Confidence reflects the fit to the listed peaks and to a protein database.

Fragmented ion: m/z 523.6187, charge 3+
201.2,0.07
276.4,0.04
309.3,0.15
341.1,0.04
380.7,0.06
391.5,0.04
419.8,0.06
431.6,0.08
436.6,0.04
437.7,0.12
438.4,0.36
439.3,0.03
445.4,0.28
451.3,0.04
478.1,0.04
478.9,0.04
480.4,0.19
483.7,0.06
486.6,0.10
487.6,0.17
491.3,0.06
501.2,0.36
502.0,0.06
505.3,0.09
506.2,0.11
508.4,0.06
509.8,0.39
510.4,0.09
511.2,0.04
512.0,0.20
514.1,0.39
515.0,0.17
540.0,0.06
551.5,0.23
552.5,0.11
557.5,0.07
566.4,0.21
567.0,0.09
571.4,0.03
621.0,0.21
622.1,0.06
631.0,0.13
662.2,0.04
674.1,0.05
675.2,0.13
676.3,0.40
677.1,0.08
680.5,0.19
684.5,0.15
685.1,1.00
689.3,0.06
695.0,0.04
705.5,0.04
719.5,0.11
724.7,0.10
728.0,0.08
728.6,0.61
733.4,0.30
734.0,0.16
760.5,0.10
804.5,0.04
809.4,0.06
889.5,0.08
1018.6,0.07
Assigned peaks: 309.3 = y2; 438.4 = y3; 551.5 = y4; 276.4 = y4²⁺; 680.5 = y5; 809.4 = y6; 540.0 = y9²⁺; 621.0 = y10²⁺; 685.1 = y11²⁺; 728.6 = y12²⁺; 201.2 = b2; 760.5 = b7; 889.5 = b8; 445.4 = b8²⁺; 1018.6 = b9; 509.8 = b9²⁺; 566.4 = b10²⁺; 631.0 = b11²⁺; 695.0 = b12²⁺; 719.5 = y12-H2O²⁺; 571.4 = b5-NH3; 439.3 = y3 iso1; 552.5 = y4 iso1
Match: LSQR[Label:13C(6)]PTAEELEQR[Label:13C(6)]
P(correct): 0.99
Mods: a heavy SILAC label on R4 and a heavy SILAC label on R13 | Formula: C52[13C]12H109N21O24 | Share of listed intensity explained: 50% | Bond coverage: 10 of 12

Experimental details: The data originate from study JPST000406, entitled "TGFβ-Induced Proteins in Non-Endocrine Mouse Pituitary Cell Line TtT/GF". Species of origin: Mus musculus. Conditions of this sample: strain: TtT/GF; material: cultured cells; silac mix: vehicle (light) and TGFβ (heavy); fraction: fraction 6. Protease: trypsin. MS/MS acquired on LTQ Orbitrap. Fragment tolerance: 0.5 m/z.